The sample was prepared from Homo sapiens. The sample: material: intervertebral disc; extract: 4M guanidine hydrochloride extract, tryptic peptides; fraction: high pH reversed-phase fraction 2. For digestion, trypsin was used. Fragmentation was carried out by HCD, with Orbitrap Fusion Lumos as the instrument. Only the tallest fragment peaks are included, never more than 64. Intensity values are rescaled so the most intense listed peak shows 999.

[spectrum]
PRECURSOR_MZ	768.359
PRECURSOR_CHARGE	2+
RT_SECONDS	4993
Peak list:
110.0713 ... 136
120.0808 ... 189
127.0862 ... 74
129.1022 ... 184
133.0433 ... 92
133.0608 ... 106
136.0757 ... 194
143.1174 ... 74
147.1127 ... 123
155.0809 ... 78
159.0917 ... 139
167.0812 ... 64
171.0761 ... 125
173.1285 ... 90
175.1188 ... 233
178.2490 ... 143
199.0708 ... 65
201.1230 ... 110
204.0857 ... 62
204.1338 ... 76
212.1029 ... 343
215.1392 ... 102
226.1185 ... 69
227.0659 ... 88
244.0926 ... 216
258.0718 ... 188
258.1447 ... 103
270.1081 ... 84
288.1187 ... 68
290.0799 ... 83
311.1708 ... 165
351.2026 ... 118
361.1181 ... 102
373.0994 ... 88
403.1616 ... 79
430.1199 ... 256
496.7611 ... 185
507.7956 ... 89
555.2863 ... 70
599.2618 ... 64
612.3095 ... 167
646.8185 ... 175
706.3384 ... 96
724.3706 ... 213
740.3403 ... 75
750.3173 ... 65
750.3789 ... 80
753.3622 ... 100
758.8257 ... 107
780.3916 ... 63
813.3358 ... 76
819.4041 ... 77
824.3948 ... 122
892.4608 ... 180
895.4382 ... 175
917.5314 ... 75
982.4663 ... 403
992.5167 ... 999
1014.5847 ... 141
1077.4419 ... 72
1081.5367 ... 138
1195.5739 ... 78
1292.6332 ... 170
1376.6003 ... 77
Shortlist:
1) DQPNVSAAC[Carbamidomethyl]LE[Carbamidomethyl]FK (long shot)
2) DQPNVSAAC[Carbamidomethyl]LEFK[Carbamidomethyl] (long shot)
Too few site-determining ions to place the modification firmly.
Precursor neutral mass: 1534.703 Da
Peak labels (first sequence):
120.0808	Imm-F
129.1022	y1-H2O
133.0433	Imm-C(cam)
147.1127	y1
227.0659	b2-NH3
244.0926	b2
258.1447	int(VSA)
311.1708	int(PNV)
646.8185	y11++
753.3622	y5
824.3948	y6
895.4382	y7
982.4663	y8
1081.5367	y9
1195.5739	y10
1292.6332	y11